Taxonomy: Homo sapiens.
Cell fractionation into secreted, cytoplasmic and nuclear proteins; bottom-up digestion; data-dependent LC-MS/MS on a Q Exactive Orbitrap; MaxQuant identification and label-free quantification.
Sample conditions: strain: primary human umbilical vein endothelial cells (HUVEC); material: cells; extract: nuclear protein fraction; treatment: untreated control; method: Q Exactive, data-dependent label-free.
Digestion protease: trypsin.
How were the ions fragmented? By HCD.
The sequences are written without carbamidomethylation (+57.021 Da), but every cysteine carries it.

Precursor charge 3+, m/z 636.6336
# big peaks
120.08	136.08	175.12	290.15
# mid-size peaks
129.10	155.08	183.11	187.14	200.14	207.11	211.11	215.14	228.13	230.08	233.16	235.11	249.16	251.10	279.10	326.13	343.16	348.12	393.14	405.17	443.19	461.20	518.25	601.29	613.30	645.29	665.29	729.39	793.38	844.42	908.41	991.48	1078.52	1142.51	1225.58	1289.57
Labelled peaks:
m/z 120.08: immonium F
m/z 136.08: immonium Y
m/z 175.12: y1
m/z 200.14: a2
m/z 207.11: FS-CO internal
m/z 211.11: b2-NH3
m/z 228.13: b2
m/z 230.08: ND internal
m/z 235.11: FS internal
m/z 251.10: DY-CO internal
m/z 279.10: DY internal
m/z 290.15: y2
m/z 326.13: b3-NH3
m/z 343.16: b3
m/z 393.14: NDY internal
m/z 405.17: y3
m/z 518.25: y4
m/z 601.29: b5-H2O
m/z 613.30: b10-H2O++
m/z 645.29: y10++
m/z 665.29: y5
m/z 729.39: y6-CH4SO
m/z 793.38: y6
m/z 908.41: y7
m/z 991.48: y8-CH4SO
m/z 1078.52: y9-CH4SO
m/z 1142.51: y9
m/z 1225.58: b10-H2O
m/z 1289.57: y10
Best match: LNDYIFSFDKM[Oxidation]LDDR - firm, 99%
Molecular formula: C85H126N20O28S; Error: +1.0 ppm; Intensity explained: 78%; Bonds covered: 11 of 14; Protein: Arginine--tRNA ligase, cytoplasmic (RARS1, P54136); Location: 513-527; Protein's organism: Homo sapiens; Residues the ladder does not order: L1-N2, Y4-I5, S7-F8